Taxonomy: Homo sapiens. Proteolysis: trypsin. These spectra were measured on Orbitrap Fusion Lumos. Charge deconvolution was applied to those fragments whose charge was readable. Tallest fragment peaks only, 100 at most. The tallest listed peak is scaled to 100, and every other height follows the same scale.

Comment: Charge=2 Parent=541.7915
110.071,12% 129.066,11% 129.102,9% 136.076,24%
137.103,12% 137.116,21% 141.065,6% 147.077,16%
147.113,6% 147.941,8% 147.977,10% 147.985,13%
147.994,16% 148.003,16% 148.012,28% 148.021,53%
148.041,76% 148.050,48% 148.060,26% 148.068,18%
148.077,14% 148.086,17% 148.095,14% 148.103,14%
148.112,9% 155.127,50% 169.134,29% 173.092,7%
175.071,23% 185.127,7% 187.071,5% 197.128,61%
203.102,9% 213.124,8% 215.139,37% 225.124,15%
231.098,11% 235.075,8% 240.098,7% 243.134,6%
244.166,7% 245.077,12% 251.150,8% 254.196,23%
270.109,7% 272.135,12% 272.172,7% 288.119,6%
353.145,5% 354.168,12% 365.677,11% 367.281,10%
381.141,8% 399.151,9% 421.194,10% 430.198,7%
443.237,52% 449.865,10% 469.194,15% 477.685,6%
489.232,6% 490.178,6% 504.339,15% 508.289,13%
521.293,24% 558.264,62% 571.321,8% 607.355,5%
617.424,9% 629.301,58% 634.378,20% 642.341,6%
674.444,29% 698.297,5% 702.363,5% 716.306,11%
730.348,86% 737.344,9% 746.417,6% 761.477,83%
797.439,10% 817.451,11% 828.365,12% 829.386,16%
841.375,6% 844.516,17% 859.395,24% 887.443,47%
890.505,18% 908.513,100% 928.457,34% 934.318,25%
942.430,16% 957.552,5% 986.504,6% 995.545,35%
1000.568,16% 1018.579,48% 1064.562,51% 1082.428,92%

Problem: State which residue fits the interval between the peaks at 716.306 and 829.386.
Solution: They sit 113.080 apart, and that matches leucine or isoleucine (L/I) (residue mass 113.084).

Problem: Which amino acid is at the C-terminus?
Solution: K = lysine.

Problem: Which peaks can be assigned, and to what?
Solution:
110.071  imm H
137.116  y(1)-H2O
147.077  a(2)
155.127  y(1)
175.071  b(2)
254.196  y(2)
367.281  y(3)
504.339  y(4)
617.424  y(5)
674.444  y(6)
698.297  b(7)-H2O
716.306  b(7)
761.477  y(7)
829.386  b(8)
844.516  y(8)-CH4SO
890.505  y(8)-H2O
908.513  y(8)
928.457  b(9)
995.545  y(9)

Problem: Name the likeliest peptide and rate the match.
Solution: SSM(ox)SGLHLVK(+8) - 99%

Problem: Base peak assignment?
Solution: The peak at m/z 908.513 belongs to y(8), i.e. the last 8 residues (MSGLHLVK), charge 1+.

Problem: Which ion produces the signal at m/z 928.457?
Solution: m/z 928.457 represents b(9), namely the first 9 residues (SSMSGLHLV), charge 1+.

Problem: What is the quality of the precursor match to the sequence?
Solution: Calculated m/z: 541.7913; error: +0.3 ppm.